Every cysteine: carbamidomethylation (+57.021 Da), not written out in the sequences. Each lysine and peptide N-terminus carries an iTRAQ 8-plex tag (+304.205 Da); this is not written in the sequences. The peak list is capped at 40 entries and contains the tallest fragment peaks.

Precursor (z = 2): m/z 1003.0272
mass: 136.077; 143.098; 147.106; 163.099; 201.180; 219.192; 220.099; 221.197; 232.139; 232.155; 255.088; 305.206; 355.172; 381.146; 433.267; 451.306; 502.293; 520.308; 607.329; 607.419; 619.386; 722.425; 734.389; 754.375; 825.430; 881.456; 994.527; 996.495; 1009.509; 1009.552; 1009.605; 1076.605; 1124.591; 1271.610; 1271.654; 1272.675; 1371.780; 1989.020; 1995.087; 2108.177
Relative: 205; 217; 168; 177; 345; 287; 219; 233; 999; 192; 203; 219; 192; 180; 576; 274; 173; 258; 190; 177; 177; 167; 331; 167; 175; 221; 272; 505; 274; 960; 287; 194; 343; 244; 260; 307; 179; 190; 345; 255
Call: QSVDFN[+0.9840]AIAFLFDGR
Estimated confidence: 99%
PTMs: deamidation on N6; Molecular formula: C85[13C]7H137N22[15N]O27; Calculated mass: 2004.0259 Da; Share of listed intensity explained: 46%; Cleavages seen: 9 of 14
Peak labels: 232.139 [y2], 433.267 [b1], 502.293 [b2-H2O], 520.308 [b2], 607.329 [y5], 734.389 [b4], 754.375 [y6], 825.430 [y7], 881.456 [b5], 996.495 [b6], 1009.552 [y9], 1124.591 [y10], 1271.654 [y11]

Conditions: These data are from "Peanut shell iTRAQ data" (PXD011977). The biological material was derived from Arachis hypogaea. Sample conditions: run type: fraction series; material: shell; extract: high-pH reversed-phase peptide fraction; itraq channels: mixed treatment conditions. Digestion was done with trypsin. Instrument | TripleTOF 5600.